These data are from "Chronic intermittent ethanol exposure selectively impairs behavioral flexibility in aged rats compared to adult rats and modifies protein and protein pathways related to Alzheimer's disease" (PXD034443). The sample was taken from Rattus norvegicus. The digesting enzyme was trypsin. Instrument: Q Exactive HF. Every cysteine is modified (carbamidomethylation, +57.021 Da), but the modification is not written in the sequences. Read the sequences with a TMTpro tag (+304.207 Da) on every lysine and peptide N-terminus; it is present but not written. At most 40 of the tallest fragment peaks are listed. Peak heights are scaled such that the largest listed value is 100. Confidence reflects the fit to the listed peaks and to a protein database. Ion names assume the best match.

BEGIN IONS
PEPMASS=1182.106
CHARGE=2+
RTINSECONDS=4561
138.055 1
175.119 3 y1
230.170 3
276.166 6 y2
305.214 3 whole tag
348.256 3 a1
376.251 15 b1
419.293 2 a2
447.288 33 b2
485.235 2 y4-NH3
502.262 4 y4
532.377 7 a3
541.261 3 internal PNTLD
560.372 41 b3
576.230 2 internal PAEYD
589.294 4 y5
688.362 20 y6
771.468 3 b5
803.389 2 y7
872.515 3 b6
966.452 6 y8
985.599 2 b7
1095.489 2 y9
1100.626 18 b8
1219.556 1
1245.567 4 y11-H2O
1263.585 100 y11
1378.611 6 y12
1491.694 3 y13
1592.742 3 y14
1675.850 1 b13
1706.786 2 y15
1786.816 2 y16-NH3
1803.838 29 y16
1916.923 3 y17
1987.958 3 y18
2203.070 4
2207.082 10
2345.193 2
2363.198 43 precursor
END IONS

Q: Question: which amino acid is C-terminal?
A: R, that is, arginine.

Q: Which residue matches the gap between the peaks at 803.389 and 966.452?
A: Observed difference: 163.063. Matching residue: tyrosine (Y). Residue mass: 163.063.

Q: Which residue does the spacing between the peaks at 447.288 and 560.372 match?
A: Measured gap 113.084 versus residue mass 113.084: a match to leucine or isoleucine (L/I).

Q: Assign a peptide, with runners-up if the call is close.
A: AALPNTLDPAEYDVSPETR (prob. 0.99)